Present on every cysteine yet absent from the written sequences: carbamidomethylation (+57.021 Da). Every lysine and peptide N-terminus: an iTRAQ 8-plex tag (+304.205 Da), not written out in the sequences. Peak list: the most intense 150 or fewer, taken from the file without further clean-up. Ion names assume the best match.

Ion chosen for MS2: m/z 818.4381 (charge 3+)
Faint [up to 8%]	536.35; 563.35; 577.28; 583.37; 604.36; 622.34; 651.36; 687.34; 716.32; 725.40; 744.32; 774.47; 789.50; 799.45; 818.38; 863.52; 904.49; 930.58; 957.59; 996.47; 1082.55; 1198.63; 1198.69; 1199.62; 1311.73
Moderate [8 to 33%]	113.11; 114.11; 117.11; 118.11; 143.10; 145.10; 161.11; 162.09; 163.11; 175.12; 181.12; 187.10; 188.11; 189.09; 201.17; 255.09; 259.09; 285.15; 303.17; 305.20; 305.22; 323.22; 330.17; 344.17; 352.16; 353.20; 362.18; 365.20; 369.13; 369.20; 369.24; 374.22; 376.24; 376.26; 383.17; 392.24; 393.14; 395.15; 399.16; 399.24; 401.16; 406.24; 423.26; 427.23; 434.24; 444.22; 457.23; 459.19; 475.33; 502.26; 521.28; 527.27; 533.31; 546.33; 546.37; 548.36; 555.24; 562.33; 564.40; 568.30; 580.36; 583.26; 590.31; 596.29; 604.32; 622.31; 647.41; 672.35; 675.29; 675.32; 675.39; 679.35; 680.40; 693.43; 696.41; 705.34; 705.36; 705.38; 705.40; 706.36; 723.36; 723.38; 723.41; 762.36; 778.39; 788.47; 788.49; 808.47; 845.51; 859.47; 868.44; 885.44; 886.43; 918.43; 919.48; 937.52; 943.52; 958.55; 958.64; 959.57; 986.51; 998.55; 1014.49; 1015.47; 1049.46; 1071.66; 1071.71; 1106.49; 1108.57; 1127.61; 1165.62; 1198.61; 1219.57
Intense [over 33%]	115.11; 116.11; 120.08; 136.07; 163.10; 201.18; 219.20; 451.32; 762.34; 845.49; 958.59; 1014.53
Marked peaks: 175.12 (y_1+), 303.17 (y_3+), 762.34 (y_8+), 918.43 (y_10+), 1049.46 (y_11+), 1106.49 (y_12+), 1219.57 (y_13+), 376.26 (b_1+), 675.39 (b_4+), 788.49 (b_5+), 845.51 (b_6+), 958.59 (b_7+), 1071.66 (b_8+), 744.32 (y_8-H2O+), 647.41 (a_4+), 136.07 (immonium Y), 113.11 (reporter ion), 114.11 (reporter ion), 115.11 (reporter ion), 116.11 (reporter ion), 117.11 (reporter ion), 118.11 (reporter ion), 789.50 (b_5+ M+1)
Proposed peptide: AVAELGLLYLGMGVSGGEEGAR, probability 99%
Modified residues: only the fixed ones; Formula: C100[13C]7H177N28[15N]O34S; Calculated monoisotopic mass: 2452.2939 Da; Matched intensity: 23%; Backbone bonds with an ion: 13 of 21; From protein: 6-phosphogluconate dehydrogenase, decarboxylating (Ahy_A04g017421, A0A445DAZ1); Location: 119-140; Measured neutral mass: 2452.292 Da; Order not fixed by the main ion series: V2-E4, G13-V14, S15-E19, G20-A21

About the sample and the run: Origin (species): Arachis hypogaea. Sample details: run type: fraction series; material: shell; extract: high-pH reversed-phase peptide fraction; itraq channels: mixed treatment conditions. Proteolysis: trypsin. The spectra were recorded on TripleTOF 5600.